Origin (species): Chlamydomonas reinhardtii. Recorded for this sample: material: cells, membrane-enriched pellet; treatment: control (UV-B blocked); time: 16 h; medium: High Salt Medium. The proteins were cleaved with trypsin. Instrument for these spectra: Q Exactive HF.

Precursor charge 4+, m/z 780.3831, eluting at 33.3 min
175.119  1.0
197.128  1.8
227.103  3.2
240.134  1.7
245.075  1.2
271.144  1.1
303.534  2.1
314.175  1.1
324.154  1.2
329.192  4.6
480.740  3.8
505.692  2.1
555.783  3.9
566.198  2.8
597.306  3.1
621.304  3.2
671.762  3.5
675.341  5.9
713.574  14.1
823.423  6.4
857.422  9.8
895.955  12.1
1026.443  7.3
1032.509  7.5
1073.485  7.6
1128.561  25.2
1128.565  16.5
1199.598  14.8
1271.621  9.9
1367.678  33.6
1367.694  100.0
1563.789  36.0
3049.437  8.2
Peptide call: LTAEELAEVDEEPEPVPAAPAHTGAHQPGR 0.90
Calculated mass: 3117.5003 Da | Explained intensity: 52% | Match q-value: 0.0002 | Protein match: Uncharacterized protein (CHLRE_02g077401v5, A0A2K3E099) | Species: Chlamydomonas reinhardtii | Precursor neutral mass: 3117.503 Da | Residues the ladder does not order: L1-E8, V9-E12, P13-V16, P17-A18, P20-A21, T23-Q27, P28-G29
Ion assignments: 175.119 -> y1, 197.128 -> b2-H2O, 227.103 -> EP internal, 240.134 -> PAA internal, 245.075 -> DE internal, 324.154 -> PEP internal, 329.192 -> y3, 480.740 -> y9(2+), 555.783 -> y11-H2O(2+), 597.306 -> y18(3+), 675.341 -> y14-H2O(2+), 823.423 -> y8, 857.422 -> b8, 1073.485 -> y21-NH3(2+), 1128.565 -> y11, 1199.598 -> y12, 1367.694 -> y14